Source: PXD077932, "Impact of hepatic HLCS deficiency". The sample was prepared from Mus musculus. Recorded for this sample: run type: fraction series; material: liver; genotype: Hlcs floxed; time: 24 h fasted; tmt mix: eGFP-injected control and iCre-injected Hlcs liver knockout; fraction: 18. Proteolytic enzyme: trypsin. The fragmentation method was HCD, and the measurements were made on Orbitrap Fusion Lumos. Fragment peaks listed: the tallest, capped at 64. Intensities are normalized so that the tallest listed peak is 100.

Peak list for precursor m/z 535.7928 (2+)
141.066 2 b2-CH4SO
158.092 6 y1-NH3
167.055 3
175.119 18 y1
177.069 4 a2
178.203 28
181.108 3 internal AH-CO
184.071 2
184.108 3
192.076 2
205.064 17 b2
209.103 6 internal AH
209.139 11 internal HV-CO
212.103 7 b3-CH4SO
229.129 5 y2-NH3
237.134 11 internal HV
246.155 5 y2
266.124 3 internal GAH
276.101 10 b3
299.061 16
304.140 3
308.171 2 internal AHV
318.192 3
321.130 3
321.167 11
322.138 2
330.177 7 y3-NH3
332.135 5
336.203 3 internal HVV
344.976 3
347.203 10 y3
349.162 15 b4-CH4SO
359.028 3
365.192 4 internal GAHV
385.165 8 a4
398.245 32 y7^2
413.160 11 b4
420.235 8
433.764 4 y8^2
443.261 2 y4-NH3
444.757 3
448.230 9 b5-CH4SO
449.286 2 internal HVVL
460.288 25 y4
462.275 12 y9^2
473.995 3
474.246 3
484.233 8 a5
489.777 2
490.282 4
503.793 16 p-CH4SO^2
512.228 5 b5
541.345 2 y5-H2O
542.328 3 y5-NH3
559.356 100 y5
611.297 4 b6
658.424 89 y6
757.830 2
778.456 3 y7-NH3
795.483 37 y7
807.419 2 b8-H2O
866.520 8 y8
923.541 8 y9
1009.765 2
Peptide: M[+15.9949]GAHVVLTAR (confident, 99%)
Modified residues: oxidation on M1
Molecular formula: C45H79N15O13S
Calculated mass: 1069.5702 Da
Matched intensity: 82%
Bond coverage: 9 of 9
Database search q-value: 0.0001
Precursor neutral mass: 1069.571 Da